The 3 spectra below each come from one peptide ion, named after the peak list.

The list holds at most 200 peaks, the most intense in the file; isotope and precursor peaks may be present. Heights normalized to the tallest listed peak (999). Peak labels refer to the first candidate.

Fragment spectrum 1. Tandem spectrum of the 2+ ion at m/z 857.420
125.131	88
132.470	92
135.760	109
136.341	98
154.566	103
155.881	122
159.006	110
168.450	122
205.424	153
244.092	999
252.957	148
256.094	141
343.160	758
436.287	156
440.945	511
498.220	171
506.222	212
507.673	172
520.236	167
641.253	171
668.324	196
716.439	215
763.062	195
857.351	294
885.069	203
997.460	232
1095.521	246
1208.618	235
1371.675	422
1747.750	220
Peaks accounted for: 244.092 (b2), 343.160 (b3), 506.222 (b4), 668.324 (y6), 1095.521 (y10), 1208.618 (y11), 1371.675 (y12)
Leading candidate: DQVYLVQAESAFTDK (confidence 0.90)

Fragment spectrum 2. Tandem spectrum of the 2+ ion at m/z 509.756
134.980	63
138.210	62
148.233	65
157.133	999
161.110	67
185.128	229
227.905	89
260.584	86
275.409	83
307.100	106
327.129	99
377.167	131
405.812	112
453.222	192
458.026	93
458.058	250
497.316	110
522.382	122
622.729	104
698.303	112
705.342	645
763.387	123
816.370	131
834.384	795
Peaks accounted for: 157.133 (a2), 185.128 (b2), 377.167 (y3), 705.342 (y6), 816.370 (y7-H2O), 834.384 (y7)
Leading candidate: ALESQIDDK (confidence 0.90)

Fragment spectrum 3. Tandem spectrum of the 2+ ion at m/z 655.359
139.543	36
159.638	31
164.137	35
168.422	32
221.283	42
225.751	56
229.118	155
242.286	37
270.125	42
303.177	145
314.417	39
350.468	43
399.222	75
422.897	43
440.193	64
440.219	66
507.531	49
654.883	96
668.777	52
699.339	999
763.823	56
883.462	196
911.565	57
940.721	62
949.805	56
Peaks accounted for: 229.118 (b2), 303.177 (y2), 399.222 (int. EVVA), 699.339 (y6), 883.462 (y8)
Leading candidate: VEVVAIPSPDQR (confidence 0.90)

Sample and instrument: The sample material stems from Arabidopsis thaliana. The proteins had been digested by trypsin. MS used: Q Exactive. Fragments with a clear isotope pattern were recalculated as singly charged ions.